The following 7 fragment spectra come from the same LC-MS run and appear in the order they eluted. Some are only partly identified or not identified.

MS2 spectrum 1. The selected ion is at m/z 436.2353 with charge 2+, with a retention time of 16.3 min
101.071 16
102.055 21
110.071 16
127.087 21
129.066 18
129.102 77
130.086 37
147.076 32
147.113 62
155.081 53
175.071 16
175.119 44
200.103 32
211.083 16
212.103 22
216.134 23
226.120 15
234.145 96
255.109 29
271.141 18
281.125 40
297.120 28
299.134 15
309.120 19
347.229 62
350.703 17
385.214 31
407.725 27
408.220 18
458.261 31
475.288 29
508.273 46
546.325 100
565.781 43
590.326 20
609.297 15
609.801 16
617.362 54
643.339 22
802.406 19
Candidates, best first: {"GNT[Dehydrated]AAQLSK": 0.90}
Fragment assignments:
101.071	imm. Q
127.087	T[Dehydrated]A-CO internal
129.102	y1-H2O
130.086	y1-NH3
147.113	y1
155.081	T[Dehydrated]A internal
200.103	AQ internal
216.134	y2-H2O
226.120	T[Dehydrated]AA internal
234.145	y2
255.109	b3
271.141	AAQ internal
309.120	b4-NH3
347.229	y3
350.703	y7^2
407.725	y8^2
458.261	y4-NH3
475.288	y4
546.325	y5
617.362	y6

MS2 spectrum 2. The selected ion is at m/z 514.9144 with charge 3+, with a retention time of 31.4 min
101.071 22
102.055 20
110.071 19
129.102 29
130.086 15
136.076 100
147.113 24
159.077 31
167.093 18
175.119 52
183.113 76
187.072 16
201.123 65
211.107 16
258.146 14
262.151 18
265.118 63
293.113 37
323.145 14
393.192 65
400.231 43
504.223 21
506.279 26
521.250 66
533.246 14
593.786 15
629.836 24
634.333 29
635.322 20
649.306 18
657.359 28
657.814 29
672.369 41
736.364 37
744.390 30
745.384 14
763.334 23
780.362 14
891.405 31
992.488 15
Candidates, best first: {"EVAGH[Carbamidomethyl]TEQLQMSR": 0.70}
Fragment assignments:
101.071	imm. Q
102.055	a1
110.071	imm. H
175.119	y1
201.123	a2
211.107	b2-H2O
262.151	y2
323.145	AGH[Carbamidomethyl] internal
393.192	y3
504.223	y4-NH3
521.250	y4
533.246	b5-H2O
593.786	y9^2
634.333	y5
649.306	y11-NH3^2
657.814	y11^2
763.334	b7-H2O
992.488	y8

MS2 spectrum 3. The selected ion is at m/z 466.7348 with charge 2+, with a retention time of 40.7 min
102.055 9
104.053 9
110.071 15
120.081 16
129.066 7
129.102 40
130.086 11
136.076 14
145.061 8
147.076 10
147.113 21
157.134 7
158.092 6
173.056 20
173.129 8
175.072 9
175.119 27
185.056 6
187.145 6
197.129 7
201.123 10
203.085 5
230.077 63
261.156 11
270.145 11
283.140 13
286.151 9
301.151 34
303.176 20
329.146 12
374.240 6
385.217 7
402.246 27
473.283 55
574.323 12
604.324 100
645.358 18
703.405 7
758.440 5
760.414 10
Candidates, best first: {"N[Deamidated]GGVMAVGAR": 0.98}
Fragment assignments:
104.053	imm. M
129.066	GA internal
145.061	a2
158.092	y1-NH3
173.056	b2
175.119	y1
203.085	MA internal
230.077	b3
286.151	y3-NH3
301.151	a4
303.176	y3
329.146	b4
385.217	y4-NH3
402.246	y4
473.283	y5
604.324	y6
760.414	y8

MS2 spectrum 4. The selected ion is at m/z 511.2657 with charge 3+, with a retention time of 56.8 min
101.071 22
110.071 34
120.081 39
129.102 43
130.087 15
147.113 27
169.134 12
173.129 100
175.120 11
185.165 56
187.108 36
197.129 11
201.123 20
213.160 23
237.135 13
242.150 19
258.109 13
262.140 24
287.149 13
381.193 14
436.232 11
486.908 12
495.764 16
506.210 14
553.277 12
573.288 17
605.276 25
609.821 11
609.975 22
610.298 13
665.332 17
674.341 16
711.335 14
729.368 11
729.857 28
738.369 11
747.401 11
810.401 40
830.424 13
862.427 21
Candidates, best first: not identified

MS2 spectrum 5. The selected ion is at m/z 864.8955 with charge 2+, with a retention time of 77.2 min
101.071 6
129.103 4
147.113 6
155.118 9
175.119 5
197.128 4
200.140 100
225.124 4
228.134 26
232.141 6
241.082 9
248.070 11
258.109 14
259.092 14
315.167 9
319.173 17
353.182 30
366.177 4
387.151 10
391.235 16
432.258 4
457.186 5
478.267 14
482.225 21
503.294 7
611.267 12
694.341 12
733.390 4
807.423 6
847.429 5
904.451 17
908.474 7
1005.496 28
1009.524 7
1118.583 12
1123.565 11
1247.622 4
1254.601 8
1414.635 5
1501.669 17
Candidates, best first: {"[Carbamidomethyl]-GISC[Carbamidomethyl]MNTTLSESPFK": 0.35}
Fragment assignments:
129.103	y1-H2O
147.113	y1
200.140	a2
228.134	b2
248.070	SC[Carbamidomethyl] internal
315.167	b3
391.235	y3
457.186	b4-H2O
478.267	y4
694.341	y6
807.423	y7
908.474	y8
1009.524	y9
1123.565	y10
1254.601	y11
1414.635	y12
1501.669	y13

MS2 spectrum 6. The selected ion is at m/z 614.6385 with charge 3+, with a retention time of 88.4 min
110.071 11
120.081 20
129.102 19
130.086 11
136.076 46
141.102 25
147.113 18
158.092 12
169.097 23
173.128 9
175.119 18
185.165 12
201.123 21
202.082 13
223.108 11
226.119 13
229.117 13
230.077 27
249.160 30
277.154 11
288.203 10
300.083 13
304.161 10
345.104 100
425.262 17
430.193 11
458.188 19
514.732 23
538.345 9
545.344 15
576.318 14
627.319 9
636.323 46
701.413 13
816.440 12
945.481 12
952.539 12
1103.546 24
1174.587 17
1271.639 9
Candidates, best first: {"[Carbamidomethyl]-GDDLLPAGTEDYIHIR": 0.75}
Fragment assignments:
110.071	imm. H
136.076	imm. Y
141.102	PA-CO internal
158.092	y1-NH3
169.097	PA internal
175.119	y1
201.123	DL-CO internal
202.082	a2
226.119	PAG internal
229.117	DL internal
230.077	b2
249.160	YI-CO internal
277.154	YI internal
288.203	y2
345.104	b3
425.262	y3
430.193	a4
458.188	b4
538.345	y4
627.319	y11-H2O^2
636.323	y11^2
701.413	y5
816.440	y6
945.481	y7
1103.546	y9
1174.587	y10
1271.639	y11

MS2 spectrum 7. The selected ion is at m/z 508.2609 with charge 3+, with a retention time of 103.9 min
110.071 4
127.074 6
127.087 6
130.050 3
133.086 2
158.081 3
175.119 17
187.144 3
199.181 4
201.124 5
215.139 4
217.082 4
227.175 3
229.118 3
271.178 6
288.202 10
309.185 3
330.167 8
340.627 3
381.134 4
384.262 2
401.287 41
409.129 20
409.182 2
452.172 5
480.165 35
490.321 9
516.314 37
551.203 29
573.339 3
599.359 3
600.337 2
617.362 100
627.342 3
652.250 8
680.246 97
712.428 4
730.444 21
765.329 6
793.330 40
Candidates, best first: {"C[Carbamidomethyl]Q[Ammonia-loss]HAAEIITDLLR": 0.75}
Fragment assignments:
110.071	imm. H
175.119	y1
187.144	IT-CO internal
199.181	II-CO internal
201.124	DL-CO internal
215.139	IT internal
217.082	TD internal
227.175	II internal
229.118	DL internal
271.178	y2-NH3
288.202	y2
309.185	y5^2
330.167	ITD internal
340.627	b6^2
381.134	a3
384.262	y3-NH3
401.287	y3
409.129	b3
409.182	HAAE internal
452.172	a4
480.165	b4
516.314	y4
551.203	b5
600.337	y5-NH3
617.362	y5
652.250	a6
680.246	b6
712.428	y6-H2O
730.444	y6
793.330	b7

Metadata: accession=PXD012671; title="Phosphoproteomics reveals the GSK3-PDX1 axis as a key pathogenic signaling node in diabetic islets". The study covers Homo sapiens and Mus musculus. Sample details: material: pancreatic islets. Protease used: trypsin. MS2 spectra: HCD, acquired on Q Exactive.